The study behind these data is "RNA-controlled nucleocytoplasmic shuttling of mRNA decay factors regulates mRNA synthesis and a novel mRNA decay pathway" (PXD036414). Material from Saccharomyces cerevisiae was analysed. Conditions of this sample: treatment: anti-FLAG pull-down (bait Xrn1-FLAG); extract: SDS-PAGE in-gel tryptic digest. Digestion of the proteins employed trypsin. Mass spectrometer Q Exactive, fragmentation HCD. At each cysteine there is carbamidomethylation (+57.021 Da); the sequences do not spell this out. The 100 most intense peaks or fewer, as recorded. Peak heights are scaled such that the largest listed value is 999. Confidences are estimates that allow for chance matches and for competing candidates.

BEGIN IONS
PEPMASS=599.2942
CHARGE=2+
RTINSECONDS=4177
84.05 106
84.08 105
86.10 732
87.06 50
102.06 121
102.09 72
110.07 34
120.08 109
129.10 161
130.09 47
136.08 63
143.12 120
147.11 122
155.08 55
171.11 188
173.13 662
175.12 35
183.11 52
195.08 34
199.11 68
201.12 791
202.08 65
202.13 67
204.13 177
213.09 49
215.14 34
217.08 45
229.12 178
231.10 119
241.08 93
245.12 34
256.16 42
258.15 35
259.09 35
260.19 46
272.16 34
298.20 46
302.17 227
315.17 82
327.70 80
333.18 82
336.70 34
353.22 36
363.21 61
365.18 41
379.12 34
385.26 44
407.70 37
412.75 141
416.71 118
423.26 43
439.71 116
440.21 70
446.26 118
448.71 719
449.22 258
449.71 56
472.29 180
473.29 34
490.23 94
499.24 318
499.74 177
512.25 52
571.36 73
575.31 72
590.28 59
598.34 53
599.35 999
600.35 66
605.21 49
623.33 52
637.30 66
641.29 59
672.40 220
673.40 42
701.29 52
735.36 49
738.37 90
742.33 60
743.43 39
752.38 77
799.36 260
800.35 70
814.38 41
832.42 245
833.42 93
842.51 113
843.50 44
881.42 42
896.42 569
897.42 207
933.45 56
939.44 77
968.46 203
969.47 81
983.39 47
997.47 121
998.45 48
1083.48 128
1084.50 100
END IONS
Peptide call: SITPGTEFM[+15.9949]AK
Chance of being right: 0.99
Alternatives: nothing close
Modifications: oxidation on M9; Formula: C52H84N12O18S; Bonds covered: 7 of 10; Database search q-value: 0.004; Taxon: Saccharomyces cerevisiae; Precursor neutral mass: 1196.574 Da
Labelled peaks: 147.11 (y(1)) | 365.18 (y(3)) | 512.25 (y(4)) | 641.29 (y(5)) | 799.36 (y(7)) | 896.42 (y(8)) | 448.71 (y(8)++) | 997.47 (y(9)) | 499.24 (y(9)++) | 201.12 (b(2)) | 302.17 (b(3)) | 129.10 (y(1)-H2O) | 130.09 (y(1)-NH3) | 832.42 (y(8)-CH4SO) | 416.71 (y(8)-CH4SO++) | 439.71 (y(8)-H2O++) | 490.23 (y(9)-H2O++) | 183.11 (b(2)-H2O) | 173.13 (a(2)) | 590.28 (parent-H2O++) | 155.08 (int(PG)) | 171.11 (int(TP-CO)) | 199.11 (int(TP)) | 213.09 (int(TE-H2O)) | 215.14 (int(IT)) | 231.10 (int(TE)) | 84.05 (immonium E-H2O) | 84.08 (immonium K-NH3) | 86.10 (immonium L/I) | 102.06 (immonium E) | 120.08 (immonium F) | 202.13 (b(2) M+1) | 440.21 (y(8)-H2O++ M+1) | 449.22 (y(8)++ M+1) | 499.74 (y(9)++ M+1) | 833.42 (y(8)-CH4SO M+1) | 897.42 (y(8) M+1)